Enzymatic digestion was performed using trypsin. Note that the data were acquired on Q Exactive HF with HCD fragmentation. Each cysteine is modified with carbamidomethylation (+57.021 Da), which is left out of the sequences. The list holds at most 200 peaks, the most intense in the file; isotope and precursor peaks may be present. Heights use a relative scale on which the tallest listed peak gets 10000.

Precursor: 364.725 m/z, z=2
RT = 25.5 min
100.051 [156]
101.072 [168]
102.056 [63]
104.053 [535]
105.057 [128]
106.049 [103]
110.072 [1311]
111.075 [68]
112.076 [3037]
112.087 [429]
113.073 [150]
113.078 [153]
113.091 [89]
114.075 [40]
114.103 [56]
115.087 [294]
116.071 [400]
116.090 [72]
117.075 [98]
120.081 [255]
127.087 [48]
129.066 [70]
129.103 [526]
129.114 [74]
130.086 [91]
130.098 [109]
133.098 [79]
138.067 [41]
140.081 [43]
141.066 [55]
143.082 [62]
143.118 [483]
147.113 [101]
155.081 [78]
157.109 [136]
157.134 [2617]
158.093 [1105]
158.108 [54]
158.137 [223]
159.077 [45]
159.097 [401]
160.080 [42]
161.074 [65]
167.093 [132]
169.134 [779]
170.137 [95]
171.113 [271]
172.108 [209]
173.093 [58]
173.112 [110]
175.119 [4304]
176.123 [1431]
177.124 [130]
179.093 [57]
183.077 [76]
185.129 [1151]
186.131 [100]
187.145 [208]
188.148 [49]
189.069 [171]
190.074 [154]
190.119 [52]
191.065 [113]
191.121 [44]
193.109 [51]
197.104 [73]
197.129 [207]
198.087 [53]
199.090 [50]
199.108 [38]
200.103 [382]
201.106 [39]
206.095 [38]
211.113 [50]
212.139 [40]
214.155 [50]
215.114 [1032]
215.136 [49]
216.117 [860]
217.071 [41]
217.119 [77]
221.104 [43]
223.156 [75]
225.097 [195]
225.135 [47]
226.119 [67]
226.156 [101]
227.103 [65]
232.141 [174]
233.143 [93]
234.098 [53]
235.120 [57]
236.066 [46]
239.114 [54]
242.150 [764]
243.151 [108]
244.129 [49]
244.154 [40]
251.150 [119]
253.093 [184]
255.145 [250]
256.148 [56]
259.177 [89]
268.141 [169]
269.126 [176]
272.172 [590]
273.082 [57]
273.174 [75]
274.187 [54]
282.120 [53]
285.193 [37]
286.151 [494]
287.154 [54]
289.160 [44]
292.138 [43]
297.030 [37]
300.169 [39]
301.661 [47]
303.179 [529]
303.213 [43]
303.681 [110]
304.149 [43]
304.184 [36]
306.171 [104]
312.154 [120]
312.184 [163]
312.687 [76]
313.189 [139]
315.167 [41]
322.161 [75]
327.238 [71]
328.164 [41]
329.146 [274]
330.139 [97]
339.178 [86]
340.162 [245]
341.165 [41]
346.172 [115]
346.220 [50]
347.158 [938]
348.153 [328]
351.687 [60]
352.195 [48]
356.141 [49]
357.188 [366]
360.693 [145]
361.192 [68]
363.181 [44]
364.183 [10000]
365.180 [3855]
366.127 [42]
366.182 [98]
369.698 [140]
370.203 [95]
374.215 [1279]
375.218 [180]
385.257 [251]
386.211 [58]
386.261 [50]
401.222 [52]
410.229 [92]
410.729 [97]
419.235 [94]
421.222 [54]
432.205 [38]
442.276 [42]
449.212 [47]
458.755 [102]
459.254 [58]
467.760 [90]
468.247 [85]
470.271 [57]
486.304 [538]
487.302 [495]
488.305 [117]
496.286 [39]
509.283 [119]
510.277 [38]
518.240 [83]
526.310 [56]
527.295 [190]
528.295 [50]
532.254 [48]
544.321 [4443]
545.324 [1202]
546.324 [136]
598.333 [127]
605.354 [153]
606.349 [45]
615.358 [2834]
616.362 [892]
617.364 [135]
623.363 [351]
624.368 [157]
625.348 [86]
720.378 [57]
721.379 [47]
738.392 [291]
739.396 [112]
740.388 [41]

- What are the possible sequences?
  LAGLAQR 99%

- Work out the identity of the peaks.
  544.321 y5, 175.119 y1, 615.358 y6, 157.134 a2, 176.123 y1 13C, 374.215 y3, 545.324 y5 13C, 185.129 b2, 158.093 y1-NH3, 616.362 y6 13C, 242.150 b3, 303.179 y2, 487.302 y4, 286.151 y2-NH3, 143.118 int. GL-CO, 112.087 immonium R-NH3, 200.103 int. AQ, 357.188 y3-NH3, 171.113 int. GL, 158.137 a2 13C, 172.108 int. AQ-CO, 527.295 y5-NH3, 375.218 y3 13C, 101.072 immonium Q, 313.189 int. LAQ, 546.324 y5 13C2, 157.109 y1-H2O, 617.364 y6 13C2, 177.124 y1 13C2, 598.333 y6-NH3, 488.305 y4 13C, 243.151 b3 13C, 186.131 b2 13C, 113.091 immonium R-NH3 13C, 129.114 immonium R, 129.066 int. AG, 470.271 y4-NH3, 287.154 y2-NH3 13C, 214.155 a3, 528.295 y5-NH3 13C, 244.154 b3 13C2, 201.106 int. AQ 13C